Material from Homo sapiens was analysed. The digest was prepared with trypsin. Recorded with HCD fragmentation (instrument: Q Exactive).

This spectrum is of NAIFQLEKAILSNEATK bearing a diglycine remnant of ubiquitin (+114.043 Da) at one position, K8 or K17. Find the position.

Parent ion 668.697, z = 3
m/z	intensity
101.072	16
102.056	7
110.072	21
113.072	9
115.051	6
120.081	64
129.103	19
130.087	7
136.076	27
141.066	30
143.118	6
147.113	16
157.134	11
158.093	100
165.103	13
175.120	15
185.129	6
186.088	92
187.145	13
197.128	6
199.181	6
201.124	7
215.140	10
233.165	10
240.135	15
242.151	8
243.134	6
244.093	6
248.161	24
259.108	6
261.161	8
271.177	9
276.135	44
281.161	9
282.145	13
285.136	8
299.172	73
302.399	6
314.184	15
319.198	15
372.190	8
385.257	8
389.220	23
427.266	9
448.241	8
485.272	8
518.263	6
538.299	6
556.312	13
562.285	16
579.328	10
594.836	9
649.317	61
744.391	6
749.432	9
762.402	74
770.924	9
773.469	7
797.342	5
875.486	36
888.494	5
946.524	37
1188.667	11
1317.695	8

y6 at 649.317, y7 at 762.402 and y9 at 946.524 will fit K8 but will not fit K17. The site of modification is K8; the peptide is NAIFQLEK(+114.04)AILSNEATK.

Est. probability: 99%
Marked peaks: y1 at 147.113, y2 at 248.161, y3 at 319.198, y4 at 448.241, y5 at 562.285, y6 at 649.317, y7 at 762.402, y8 at 875.486, y9 at 946.524, y10 at 1188.667, y10^2 at 594.836, y11 at 1317.695, b2 at 186.088, b3 at 299.172, y1-H2O at 129.103, y1-NH3 at 130.087, y7-H2O at 744.391, y13-H2O^2 at 770.924, b3-H2O at 281.161, b3-NH3 at 282.145, a2 at 158.093, a3 at 271.177, int AI-CO at 157.134, int AI at 185.129, int LS at 201.124, int LE-CO at 215.140, int IF-CO at 233.165, int QL at 242.151, int LE at 243.134, int NE at 244.093, int IF at 261.161, int FQ at 276.135, int K(+114.04)A at 314.184, int EK(+114.04) at 372.190, int IFQ at 389.220, int K(+114.04)AI at 427.266, int LEK(+114.04) at 485.272, int FQLE at 518.263, int LEK(+114.04)A at 556.312, imm(Q) at 101.072, imm(E) at 102.056, imm(F) at 120.081